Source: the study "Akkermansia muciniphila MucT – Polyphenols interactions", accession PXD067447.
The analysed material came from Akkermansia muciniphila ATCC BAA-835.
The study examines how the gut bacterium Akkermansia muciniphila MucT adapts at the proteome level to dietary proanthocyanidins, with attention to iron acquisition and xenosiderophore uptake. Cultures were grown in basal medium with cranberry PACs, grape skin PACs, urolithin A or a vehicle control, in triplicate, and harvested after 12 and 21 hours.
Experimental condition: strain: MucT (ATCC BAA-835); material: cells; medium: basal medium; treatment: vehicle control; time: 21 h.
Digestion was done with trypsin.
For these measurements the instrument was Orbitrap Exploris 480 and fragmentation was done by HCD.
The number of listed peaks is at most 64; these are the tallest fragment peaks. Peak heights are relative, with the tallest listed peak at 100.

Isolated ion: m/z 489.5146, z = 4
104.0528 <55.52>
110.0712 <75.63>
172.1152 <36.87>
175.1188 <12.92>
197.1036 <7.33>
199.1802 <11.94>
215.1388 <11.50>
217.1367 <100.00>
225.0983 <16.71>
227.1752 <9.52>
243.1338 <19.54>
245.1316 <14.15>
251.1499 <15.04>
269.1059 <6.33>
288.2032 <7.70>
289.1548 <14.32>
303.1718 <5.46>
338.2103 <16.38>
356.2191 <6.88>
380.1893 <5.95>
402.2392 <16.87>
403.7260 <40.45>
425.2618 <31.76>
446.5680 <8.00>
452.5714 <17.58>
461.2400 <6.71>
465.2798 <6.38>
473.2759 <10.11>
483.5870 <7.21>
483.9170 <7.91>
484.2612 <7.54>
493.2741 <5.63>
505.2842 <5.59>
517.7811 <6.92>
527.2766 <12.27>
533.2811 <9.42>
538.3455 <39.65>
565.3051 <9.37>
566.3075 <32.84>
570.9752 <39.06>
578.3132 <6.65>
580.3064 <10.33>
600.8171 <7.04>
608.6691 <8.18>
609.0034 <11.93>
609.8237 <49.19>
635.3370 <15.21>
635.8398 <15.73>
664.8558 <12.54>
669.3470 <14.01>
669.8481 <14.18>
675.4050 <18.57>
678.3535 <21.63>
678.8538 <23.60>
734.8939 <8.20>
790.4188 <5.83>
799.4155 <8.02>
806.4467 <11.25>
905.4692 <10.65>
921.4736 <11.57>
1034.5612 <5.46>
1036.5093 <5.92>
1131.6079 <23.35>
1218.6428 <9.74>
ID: MILELHSPLDMHLHLR (99%)
Modifications: none; Elemental formula: C87H143N25O22S2; Calculated mass: 1954.0281 Da; Share of listed intensity explained: 76%; Taxon: Akkermansia muciniphila; Measured neutral mass: 1954.029 Da
Peaks accounted for:
ion	m/z
imm. M	104.0528
imm. H	110.0712
y(1)	175.1188
internal HS-CO	197.1036
internal IL-CO	199.1802
internal LE-CO	215.1388
a(2)	217.1367
internal HS	225.0983
internal IL	227.1752
internal LE	243.1338
b(2)	245.1316
internal LH	251.1499
internal MH	269.1059
y(2)	288.2032
internal ILE	356.2191
internal ELH	380.1893
y(6)^2	403.7260
y(3)	425.2618
y(11)^3	452.5714
internal LELH	493.2741
y(13)^3	533.2811
y(4)	538.3455
y(9)^2	566.3075
y(14)^3	570.9752
y(10)-H2O^2	600.8171
y(15)^3	608.6691
y(15)^3 13C	609.0034
y(10)^2	609.8237
y(11)-H2O^2	669.3470
y(11)-H2O^2 13C	669.8481
y(5)	675.4050
y(11)^2	678.3535
y(11)^2 13C	678.8538
y(12)^2	734.8939
y(13)-H2O^2	790.4188
y(13)^2	799.4155
y(6)	806.4467
b(9)	1034.5612
y(9)	1131.6079
y(10)	1218.6428